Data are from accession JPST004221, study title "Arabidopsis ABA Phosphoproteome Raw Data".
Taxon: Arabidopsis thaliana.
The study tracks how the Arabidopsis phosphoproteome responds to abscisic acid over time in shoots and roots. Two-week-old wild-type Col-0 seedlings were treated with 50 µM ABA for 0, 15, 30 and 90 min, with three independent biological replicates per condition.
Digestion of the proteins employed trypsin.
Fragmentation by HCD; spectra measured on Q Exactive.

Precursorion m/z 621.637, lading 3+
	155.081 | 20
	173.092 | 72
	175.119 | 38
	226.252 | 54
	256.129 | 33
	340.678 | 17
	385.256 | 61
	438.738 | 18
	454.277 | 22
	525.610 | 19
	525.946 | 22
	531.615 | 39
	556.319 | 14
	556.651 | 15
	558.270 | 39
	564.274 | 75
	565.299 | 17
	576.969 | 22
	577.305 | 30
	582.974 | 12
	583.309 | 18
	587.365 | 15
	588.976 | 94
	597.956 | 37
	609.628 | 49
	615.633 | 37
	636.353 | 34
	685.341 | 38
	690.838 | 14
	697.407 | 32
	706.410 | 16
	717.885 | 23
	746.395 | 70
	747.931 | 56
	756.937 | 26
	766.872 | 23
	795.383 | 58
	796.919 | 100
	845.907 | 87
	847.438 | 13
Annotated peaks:
* 175.119 = y1
* 385.256 = y3
* 340.678 = y5++
* 438.738 = y7++
* 685.341 = y11++
* 766.872 = y12++
* 795.383 = y13++
* 845.907 = y14++
* 564.274 = y14+++
* 597.956 = y15+++
* 173.092 = b2
* 454.277 = y4-H3PO4
* 636.353 = y11-H3PO4++
* 717.885 = y12-H3PO4++
* 746.395 = y13-H3PO4++
* 796.919 = y14-H3PO4++
* 847.438 = y15-H3PO4++
* 155.081 = b2-H2O
* 256.129 = b3-H2O
* 690.838 = b13-H3PO4++
* 588.976 = precursor-H3PO4+++
* 615.633 = precursor-H2O+++
Candidate: ATTGYGLRS[Phospho]PVKS[Phospho]PIR [almost certain, 99%]
Calculated monoisotopic mass: 1861.8853 Da; Backbone bonds with an ion: 9 of 15